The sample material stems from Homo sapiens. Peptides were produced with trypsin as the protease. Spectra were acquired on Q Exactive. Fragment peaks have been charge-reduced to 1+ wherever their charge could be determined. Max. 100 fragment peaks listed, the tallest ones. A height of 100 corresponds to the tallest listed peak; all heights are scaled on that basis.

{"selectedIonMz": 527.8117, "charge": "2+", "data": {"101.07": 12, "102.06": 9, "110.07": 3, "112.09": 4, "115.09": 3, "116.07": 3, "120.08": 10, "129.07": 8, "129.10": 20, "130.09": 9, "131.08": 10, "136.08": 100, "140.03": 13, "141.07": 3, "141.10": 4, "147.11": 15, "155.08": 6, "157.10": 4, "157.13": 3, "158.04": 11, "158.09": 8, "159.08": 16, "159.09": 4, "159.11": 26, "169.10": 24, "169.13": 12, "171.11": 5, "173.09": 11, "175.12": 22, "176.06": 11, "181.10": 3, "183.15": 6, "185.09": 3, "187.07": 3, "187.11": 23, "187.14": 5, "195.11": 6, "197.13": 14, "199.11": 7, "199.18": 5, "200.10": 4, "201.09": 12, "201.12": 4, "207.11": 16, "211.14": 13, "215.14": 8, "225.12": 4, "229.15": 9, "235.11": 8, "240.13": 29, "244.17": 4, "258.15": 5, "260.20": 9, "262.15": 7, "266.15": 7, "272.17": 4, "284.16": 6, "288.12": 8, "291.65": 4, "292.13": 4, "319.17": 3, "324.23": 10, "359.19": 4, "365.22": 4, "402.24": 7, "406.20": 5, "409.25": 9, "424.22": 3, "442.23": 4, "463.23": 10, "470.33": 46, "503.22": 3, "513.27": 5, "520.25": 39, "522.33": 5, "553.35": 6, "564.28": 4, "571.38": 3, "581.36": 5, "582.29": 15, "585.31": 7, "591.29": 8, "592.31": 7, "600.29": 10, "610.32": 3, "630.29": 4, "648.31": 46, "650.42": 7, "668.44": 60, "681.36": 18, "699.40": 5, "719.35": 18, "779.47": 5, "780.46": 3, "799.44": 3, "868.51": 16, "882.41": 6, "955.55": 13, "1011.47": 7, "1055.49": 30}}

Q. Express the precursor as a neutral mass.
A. By the relation M = (m/z − 1.00728) × 2, M is 1053.609 Da.

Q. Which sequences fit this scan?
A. VSAEPTPLLK
Certainty: very high
Next best: none found

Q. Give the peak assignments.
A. [(147.11, "y1"), (260.20, "y2"), (470.33, "y4"), (571.38, "y5"), (668.44, "y6"), (868.51, "y8"), (955.55, "y9"), (187.11, "b2"), (258.15, "b3"), (129.10, "y1-H2O"), (130.09, "y1-NH3"), (650.42, "y6-H2O"), (779.47, "y7-H2O"), (780.46, "y7-NH3"), (169.10, "b2-H2O"), (240.13, "b3-H2O"), (159.11, "a2"), (288.12, "int(SAE)"), (324.23, "int(PLL)"), (409.25, "int(PTPL)"), (522.33, "int(PTPLL)"), (102.06, "imm. E")]